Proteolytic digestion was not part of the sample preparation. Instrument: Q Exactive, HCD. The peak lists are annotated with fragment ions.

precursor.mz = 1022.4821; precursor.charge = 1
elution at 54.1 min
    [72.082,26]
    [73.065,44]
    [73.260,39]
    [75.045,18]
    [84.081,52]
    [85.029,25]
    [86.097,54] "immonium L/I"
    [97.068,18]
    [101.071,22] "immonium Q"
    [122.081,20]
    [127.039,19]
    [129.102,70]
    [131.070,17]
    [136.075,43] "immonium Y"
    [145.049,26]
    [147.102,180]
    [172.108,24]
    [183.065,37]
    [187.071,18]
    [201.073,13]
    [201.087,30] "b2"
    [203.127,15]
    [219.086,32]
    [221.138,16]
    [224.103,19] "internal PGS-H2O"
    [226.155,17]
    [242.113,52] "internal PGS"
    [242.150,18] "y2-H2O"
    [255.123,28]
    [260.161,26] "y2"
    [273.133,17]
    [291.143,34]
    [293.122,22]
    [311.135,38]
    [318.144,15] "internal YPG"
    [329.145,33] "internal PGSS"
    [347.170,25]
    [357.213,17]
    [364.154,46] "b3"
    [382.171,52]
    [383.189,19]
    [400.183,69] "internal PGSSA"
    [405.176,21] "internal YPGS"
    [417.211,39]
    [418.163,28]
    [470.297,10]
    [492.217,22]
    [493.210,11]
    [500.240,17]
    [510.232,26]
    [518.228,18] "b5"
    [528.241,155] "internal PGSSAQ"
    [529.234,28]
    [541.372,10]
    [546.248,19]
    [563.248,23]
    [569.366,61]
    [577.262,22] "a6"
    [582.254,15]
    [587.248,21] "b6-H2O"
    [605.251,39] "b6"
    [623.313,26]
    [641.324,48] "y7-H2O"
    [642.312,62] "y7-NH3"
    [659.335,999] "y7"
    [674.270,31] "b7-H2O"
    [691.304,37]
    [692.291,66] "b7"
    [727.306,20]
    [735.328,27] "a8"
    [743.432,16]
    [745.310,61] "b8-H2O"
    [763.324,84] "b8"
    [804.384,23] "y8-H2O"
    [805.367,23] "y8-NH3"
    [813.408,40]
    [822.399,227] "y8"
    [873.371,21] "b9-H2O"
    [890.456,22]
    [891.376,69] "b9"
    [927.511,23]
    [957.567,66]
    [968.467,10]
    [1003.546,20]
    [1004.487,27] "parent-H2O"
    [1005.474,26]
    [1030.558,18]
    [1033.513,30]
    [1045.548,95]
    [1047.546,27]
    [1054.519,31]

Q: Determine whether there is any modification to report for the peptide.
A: No, nothing to report.

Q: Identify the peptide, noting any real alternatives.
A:
1. AEYPGSSAQL (0.99)

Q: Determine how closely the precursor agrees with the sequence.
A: Since the calculated m/z is 1022.4789, the error works out to +3.1 ppm.

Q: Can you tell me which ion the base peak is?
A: The peak at m/z 659.335 comes from y7, that is, the last 7 residues (PGSSAQL), charge 1+.

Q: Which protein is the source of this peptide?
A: HEAT repeat-containing protein 1 (HEATR1, Q9H583), residues 204 to 213.

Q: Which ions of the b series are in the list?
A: b2, b3, b5, b6, b7, b8 and b9.